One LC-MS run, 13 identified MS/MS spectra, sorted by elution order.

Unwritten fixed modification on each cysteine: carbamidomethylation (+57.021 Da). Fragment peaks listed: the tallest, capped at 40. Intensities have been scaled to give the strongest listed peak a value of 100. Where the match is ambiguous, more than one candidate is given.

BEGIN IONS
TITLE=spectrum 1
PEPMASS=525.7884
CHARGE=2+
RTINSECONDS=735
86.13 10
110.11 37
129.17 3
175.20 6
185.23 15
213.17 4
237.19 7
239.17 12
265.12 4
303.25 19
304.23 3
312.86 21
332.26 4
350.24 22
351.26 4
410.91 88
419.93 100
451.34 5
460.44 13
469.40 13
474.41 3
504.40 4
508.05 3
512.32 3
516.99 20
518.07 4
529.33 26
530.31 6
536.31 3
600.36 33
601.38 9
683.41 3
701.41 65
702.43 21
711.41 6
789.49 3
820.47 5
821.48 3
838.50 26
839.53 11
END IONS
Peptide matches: {"IVHTAPEQR": "almost certain"}
Mods: none; From protein: Uncharacterized protein (TGME49_234250, S8ETW5)
Interpreted peaks: {"419.93": "y(7)^2", "410.91": "y(7)-H2O^2", "701.41": "y(6)", "110.11": "imm. H", "600.36": "y(5)", "838.50": "y(7)", "529.33": "y(4)", "350.24": "b(3)", "702.43": "y(6)+i", "516.99": "parent-H2O^2", "303.25": "y(2)", "185.23": "a(2)", "460.44": "y(8)-H2O^2", "469.40": "y(8)^2", "839.53": "y(7)+i", "175.20": "y(1)", "530.31": "y(4)+i", "451.34": "b(4)", "820.47": "y(7)-H2O", "504.40": "b(5)-H2O", "265.12": "y(4)^2", "332.26": "b(3)-H2O", "213.17": "b(2)", "512.32": "y(4)-NH3", "683.41": "y(6)-H2O"}

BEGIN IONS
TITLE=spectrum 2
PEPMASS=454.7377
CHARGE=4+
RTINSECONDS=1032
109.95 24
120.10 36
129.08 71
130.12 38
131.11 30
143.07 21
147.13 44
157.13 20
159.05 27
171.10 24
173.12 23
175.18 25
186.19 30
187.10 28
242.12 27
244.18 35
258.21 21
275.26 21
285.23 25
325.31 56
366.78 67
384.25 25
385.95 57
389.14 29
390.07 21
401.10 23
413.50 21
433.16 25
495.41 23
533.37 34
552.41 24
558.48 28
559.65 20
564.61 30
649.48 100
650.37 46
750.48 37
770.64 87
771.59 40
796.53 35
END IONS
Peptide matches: {"SM(ox)KPASAGGGGEPDGLLKK": "highly likely"}
Mods: oxidation on M2; From protein: Superoxide dismutase [Fe] (SOD2, A0A125YNW0)
Interpreted peaks: {"649.48": "b(15)-H2O^2", "770.64": "y(7)", "129.08": "y(1)-H2O", "385.95": "y(7)^2", "147.13": "y(1)", "564.61": "y(12)^2", "558.48": "y(5)", "258.21": "y(2)-NH3", "275.26": "y(2)"}

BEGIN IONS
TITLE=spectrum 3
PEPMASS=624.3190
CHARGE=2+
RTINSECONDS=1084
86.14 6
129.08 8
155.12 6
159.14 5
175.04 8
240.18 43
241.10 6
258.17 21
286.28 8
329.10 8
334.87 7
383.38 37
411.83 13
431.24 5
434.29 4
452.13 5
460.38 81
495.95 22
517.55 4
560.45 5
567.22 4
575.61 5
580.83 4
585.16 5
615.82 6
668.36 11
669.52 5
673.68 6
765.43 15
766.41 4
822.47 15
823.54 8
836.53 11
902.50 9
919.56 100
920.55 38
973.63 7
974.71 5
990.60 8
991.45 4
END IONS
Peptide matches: {"ASVAPGPPHMQR": "almost certain"}
Mods: none; From protein: Uncharacterized protein (TGME49_320030, A0A125YRH1)
Interpreted peaks: {"919.56": "y(8)", "460.38": "y(8)^2", "240.18": "b(3)-H2O", "920.55": "y(8)+i", "383.38": "y(6)^2", "495.95": "y(9)^2", "258.17": "b(3)", "765.43": "y(6)", "822.47": "y(7)", "411.83": "y(7)^2", "668.36": "y(5)", "902.50": "y(8)-NH3", "990.60": "y(9)", "329.10": "b(4)", "823.54": "y(7)+i", "175.04": "y(1)", "286.28": "y(2)-NH3", "973.63": "y(9)-NH3", "974.71": "y(9)-NH3+i", "669.52": "y(5)+i", "159.14": "b(2)", "991.45": "y(9)+i", "766.41": "y(6)+i", "434.29": "y(3)"}

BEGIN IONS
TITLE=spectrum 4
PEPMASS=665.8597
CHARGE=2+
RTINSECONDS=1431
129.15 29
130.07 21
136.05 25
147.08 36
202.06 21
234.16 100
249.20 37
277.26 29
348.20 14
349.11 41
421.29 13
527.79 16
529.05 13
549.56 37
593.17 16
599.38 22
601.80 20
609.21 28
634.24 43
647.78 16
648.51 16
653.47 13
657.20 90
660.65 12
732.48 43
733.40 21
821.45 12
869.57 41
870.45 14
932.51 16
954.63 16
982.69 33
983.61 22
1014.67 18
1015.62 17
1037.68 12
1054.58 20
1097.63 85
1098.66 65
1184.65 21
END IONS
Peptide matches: {"LYALRDHLDSK": "almost certain"}
Mods: none; From protein: Uncharacterized protein (TGME49_235380, S8EZW4)
Interpreted peaks: {"234.16": "y(2)", "657.20": "parent-H2O^2", "1097.63": "b(9)", "1098.66": "b(9)+i", "732.48": "b(6)", "349.11": "y(3)", "869.57": "b(7)", "249.20": "a(2)", "549.56": "b(9)^2", "147.08": "y(1)", "982.69": "b(8)", "277.26": "b(2)", "129.15": "y(1)-H2O", "136.05": "imm. Y", "599.38": "y(5)", "983.61": "y(8)", "733.40": "b(6)+i", "1184.65": "b(10)", "1054.58": "y(9)", "954.63": "a(8)", "527.79": "y(9)^2", "348.20": "b(3)", "870.45": "y(7)", "1037.68": "y(9)-NH3"}

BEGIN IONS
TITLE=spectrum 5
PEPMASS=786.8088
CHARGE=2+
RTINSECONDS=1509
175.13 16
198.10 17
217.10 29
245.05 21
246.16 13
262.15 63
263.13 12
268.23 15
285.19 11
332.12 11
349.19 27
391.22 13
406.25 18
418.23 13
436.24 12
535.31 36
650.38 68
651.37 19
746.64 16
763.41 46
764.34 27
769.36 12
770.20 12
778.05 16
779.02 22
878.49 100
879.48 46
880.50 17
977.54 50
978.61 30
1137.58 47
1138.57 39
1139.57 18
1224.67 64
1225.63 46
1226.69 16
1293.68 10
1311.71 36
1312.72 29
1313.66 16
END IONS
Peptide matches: {"M(ox)NSSCVDIDECAR": "almost certain"}
Mods: oxidation on M1; From protein: Microneme protein MIC7 (MIC7, A0A125YX17)
Interpreted peaks: {"878.49": "y(7)", "650.38": "y(5)", "1224.67": "y(10)", "262.15": "b(2)", "977.54": "y(8)", "1137.58": "y(9)", "763.41": "y(6)", "879.48": "y(7)+i", "1225.63": "y(10)+i", "1138.57": "y(9)+i", "535.31": "y(4)", "1311.71": "y(11)", "978.61": "y(8)+i", "1312.72": "y(11)+i", "349.19": "b(3)", "764.34": "y(6)+i", "245.05": "b(2)-NH3", "651.37": "y(5)+i", "406.25": "y(3)", "175.13": "y(1)", "778.05": "parent-H2O^2", "418.23": "b(4)-H2O", "436.24": "b(4)", "332.12": "b(3)-NH3", "1293.68": "y(11)-H2O"}

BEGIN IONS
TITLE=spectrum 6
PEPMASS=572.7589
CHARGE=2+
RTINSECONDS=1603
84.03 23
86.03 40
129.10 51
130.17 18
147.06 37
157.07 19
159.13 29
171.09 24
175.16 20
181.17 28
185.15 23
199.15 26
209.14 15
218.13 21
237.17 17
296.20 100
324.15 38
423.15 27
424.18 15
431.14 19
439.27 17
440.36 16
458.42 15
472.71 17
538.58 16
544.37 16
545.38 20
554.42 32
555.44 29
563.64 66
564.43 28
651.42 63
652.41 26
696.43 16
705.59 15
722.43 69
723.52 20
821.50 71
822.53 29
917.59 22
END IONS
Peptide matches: {"CYVAPDTYR": "almost certain"}
Mods: only the fixed ones; From protein: 60S ribosomal protein L27, putative (TGME49_312680, A0A125YTD0)
Interpreted peaks: {"296.20": "a(2)", "821.50": "y(7)", "722.43": "y(6)", "563.64": "parent-H2O^2", "651.42": "y(5)", "324.15": "b(2)", "554.42": "y(4)", "822.53": "y(7)+i", "423.15": "b(3)", "652.41": "y(5)+i", "175.16": "y(1)", "723.52": "y(6)+i", "439.27": "y(3)"}

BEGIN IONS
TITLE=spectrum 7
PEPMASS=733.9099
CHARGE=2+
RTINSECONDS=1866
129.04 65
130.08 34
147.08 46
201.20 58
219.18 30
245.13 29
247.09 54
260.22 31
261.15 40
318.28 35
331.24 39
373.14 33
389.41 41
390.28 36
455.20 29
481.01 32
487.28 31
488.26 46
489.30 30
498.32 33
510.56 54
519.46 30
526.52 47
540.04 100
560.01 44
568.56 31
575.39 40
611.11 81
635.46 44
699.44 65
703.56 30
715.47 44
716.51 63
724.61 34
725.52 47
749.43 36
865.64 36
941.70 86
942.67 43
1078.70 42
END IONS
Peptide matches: {"FVAAHGNAPATVALK": "almost certain"}
Mods: none; From protein: CDK5 regulatory subunit-associated protein 3 (TGME49_310630, A0A125YLY1)
Interpreted peaks: {"540.04": "y(11)^2", "941.70": "y(10)", "611.11": "y(13)^2", "699.44": "y(7)", "247.09": "b(2)", "526.52": "b(5)", "147.08": "y(1)", "942.67": "y(10)+i", "1078.70": "y(11)", "389.41": "b(4)", "575.39": "y(12)^2", "331.24": "y(3)", "865.64": "b(9)", "318.28": "b(3)", "260.22": "y(2)", "219.18": "a(2)"}

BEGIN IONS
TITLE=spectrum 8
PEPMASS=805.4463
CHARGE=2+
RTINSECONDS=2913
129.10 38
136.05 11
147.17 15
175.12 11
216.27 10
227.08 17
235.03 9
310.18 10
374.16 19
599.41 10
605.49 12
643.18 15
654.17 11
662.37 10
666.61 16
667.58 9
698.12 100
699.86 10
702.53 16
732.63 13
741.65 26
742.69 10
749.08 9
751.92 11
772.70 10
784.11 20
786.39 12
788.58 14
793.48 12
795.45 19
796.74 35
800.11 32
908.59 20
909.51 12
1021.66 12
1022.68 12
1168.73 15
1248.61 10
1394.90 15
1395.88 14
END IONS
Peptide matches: {"KSPEFIIEKDLYK": "almost certain"}
Mods: none; From protein: PH domain-containing protein (TGME49_202120, S8GEJ5)
Interpreted peaks: {"698.12": "y(11)^2", "129.10": "y(1)-H2O", "796.74": "parent-H2O^2", "741.65": "y(12)^2", "908.59": "y(7)", "795.45": "y(6)", "666.61": "y(5)", "702.53": "b(6)", "1394.90": "y(11)", "147.17": "y(1)", "1168.73": "y(9)", "1395.88": "y(11)+i", "732.63": "b(12)^2 or y(12)-H2O^2", "1021.66": "y(8)", "909.51": "y(7)+i", "136.05": "imm. Y", "216.27": "b(2)", "310.18": "y(2)", "667.58": "y(5)+i"}

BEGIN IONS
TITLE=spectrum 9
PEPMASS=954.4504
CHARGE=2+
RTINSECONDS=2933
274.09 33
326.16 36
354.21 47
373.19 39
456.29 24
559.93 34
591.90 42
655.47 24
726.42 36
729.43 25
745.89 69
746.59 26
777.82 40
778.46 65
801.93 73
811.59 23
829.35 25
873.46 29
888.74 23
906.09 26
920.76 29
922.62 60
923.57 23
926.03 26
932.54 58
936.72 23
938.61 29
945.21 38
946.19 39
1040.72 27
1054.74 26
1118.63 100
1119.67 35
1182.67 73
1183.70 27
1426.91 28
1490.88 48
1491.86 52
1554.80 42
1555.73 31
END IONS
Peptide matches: {"GPAGAPFGAPM(ox)GPGGPM(ox)GPPR": "highly likely"}
Mods: oxidation on M11 and oxidation on M17; From protein: Uncharacterized protein (TGME49_232130, A0A125YLA3)
Interpreted peaks: {"1182.67": "y(12)", "354.21": "b(5)", "1554.80": "y(16)", "591.90": "y(12)^2", "777.82": "y(16)^2", "945.21": "parent-H2O^2", "726.42": "b(9)", "1555.73": "y(16)+i", "938.61": "y(10)", "1183.70": "y(12)+i", "926.03": "y(20)^2", "729.43": "y(15)^2", "655.47": "b(8)"}

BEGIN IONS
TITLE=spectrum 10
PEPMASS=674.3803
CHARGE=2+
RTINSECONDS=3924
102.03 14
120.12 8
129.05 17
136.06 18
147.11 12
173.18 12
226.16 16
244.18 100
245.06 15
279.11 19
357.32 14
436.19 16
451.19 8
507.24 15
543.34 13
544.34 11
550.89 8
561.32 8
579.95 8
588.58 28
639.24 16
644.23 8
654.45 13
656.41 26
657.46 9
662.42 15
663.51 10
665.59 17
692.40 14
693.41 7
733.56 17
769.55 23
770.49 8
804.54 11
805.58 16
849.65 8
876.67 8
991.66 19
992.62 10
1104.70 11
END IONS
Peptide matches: {"ATYDKLLADIPK": "almost certain"}
Mods: none; From protein: 40S ribosomal protein S25 (RPS25, S8GAY1)
Interpreted peaks: {"244.18": "y(2)", "588.58": "y(10)^2", "656.41": "y(6)", "769.55": "y(7)", "991.66": "b(9)", "136.06": "imm. Y", "665.59": "parent-H2O^2", "805.58": "b(7)", "226.16": "y(2)-H2O", "357.32": "y(3)", "692.40": "b(6)", "543.34": "y(5)", "147.11": "y(1)", "173.18": "b(2)", "1104.70": "b(10)", "992.62": "b(9)+i", "657.46": "y(6)+i", "451.19": "b(4)", "561.32": "b(5)-H2O", "876.67": "b(8)", "770.49": "y(7)+i", "693.41": "b(6)+i"}

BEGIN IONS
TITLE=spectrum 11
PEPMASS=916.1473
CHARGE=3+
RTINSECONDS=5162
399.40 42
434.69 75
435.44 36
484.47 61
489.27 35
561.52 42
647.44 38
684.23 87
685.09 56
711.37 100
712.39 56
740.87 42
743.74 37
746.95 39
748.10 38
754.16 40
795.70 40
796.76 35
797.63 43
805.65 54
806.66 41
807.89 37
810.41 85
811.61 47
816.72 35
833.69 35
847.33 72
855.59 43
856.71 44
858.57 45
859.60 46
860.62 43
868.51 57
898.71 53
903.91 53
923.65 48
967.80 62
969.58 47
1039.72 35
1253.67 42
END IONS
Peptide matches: {"HHQAPILAVATNLQDTLLVSADSM(ox)GK": "highly likely"}
Mods: oxidation on M24; From protein: Myosin F (TGME49_278870, A0A125YRU2)
Interpreted peaks: {"711.37": "y(7)", "684.23": "b(13)^2 or b(6)", "810.41": "y(8)", "967.80": "b(9)", "484.47": "b(9)^2", "868.51": "b(8)", "712.39": "y(7)+i", "805.65": "b(15)^2", "923.65": "y(9)", "811.61": "y(8)+i", "797.63": "b(7)", "399.40": "b(7)^2", "1253.67": "b(12)"}

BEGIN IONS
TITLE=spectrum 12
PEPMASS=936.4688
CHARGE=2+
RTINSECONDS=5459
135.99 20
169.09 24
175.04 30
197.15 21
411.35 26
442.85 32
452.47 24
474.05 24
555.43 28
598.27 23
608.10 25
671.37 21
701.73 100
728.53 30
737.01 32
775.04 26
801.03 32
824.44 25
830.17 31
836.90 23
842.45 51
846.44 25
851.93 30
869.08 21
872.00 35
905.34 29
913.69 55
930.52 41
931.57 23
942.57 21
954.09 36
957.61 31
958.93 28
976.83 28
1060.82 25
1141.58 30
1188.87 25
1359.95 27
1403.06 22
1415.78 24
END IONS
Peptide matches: {"GLQDGPPFFANPDLLDR": "highly likely"}
Mods: none; From protein: Cyclophilin, putative (TGME49_262520, A0A125YQ35)
Interpreted peaks: {"701.73": "y(12)^2", "913.69": "y(8)", "842.45": "y(7)", "175.04": "y(1)", "728.53": "y(6)", "824.44": "y(7)-H2O", "1060.82": "y(9)", "942.57": "b(9)-NH3"}

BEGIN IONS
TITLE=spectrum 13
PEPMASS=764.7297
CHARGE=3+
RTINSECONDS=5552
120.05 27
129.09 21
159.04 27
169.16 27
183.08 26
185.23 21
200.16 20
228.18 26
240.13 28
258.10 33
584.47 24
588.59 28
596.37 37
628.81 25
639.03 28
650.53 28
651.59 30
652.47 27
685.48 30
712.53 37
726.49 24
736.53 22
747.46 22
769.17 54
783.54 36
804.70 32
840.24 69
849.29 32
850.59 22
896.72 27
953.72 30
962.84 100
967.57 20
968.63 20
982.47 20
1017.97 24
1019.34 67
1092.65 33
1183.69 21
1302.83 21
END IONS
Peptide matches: {"EQENLAALFTETEKETLLGR": "highly likely"}
Mods: none; From protein: 30S ribosomal protein S5, putative (TGME49_285970, S8F5G8)
Interpreted peaks: {"840.24": "y(15)^2", "769.17": "y(13)^2", "596.37": "b(5)-H2O", "712.53": "y(12)^2", "258.10": "b(2)", "804.70": "y(14)^2", "685.48": "b(6)", "953.72": "y(17)^2", "240.13": "b(2)-H2O", "639.03": "y(11)^2", "588.59": "y(10)^2", "120.05": "imm. F", "896.72": "y(16)^2", "1017.97": "y(18)^2"}

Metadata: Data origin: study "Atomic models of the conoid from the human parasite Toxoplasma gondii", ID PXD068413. The specimen is from Toxoplasma gondii. Proteins were cut into peptides with trypsin. Instrument of acquisition: Orbitrap Eclipse. MS2 resolution: low (0.5 m/z tolerance).